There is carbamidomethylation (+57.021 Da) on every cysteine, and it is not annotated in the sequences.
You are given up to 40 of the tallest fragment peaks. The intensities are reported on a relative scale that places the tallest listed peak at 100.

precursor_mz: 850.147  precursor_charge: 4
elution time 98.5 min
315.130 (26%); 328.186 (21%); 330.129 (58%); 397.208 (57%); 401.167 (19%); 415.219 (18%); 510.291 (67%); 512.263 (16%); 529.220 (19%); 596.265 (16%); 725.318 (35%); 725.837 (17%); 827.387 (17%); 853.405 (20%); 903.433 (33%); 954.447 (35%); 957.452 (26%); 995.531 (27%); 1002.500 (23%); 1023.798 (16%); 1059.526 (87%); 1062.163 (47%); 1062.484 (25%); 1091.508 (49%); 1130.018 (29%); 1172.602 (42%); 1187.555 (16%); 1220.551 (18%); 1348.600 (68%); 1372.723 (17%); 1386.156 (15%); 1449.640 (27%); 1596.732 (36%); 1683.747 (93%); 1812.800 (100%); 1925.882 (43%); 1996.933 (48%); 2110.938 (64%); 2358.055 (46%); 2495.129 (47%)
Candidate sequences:
1. DVDAQVFQHVFDALESFTGAEHTKEEYER - 99%
Calculated monoisotopic mass: 3396.5535 Da
Backbone bonds with an ion: 19 of 28
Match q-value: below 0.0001
Protein match: Partial AB-hydrolase lipase domain-containing protein (SMACR_09057, A0A8S9A2R9)
Residues: 430-458
Protein's organism: Sordaria macrospora
Measured neutral mass: 3396.559 Da
Peak identities: [(315.130, "int(DAQ)"), (330.129, "b3"), (401.167, "b4"), (512.263, "int(VFQH)"), (529.220, "b5"), (596.265, "y4"), (725.318, "y5"), (853.405, "y6"), (903.433, "b8"), (954.447, "y7"), (1091.508, "y8"), (1130.018, "y19²⁺"), (1220.551, "y9"), (1348.600, "y11"), (1449.640, "y12"), (1596.732, "y13"), (1683.747, "y14"), (1812.800, "y15"), (1925.882, "y16"), (1996.933, "y17"), (2358.055, "y20"), (2495.129, "y21")]

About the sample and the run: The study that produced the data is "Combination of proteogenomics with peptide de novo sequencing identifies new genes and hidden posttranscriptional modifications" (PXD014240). The sample was sourced from Sordaria macrospora. Recorded for this sample: strain: R19027 (wild type); genotype: wild type; genome: PRJNA391581; material: mycelium; time: 7 days; medium: BMM liquid medium; method: trypsin digestion, pH 8. Proteolytic enzyme: trypsin.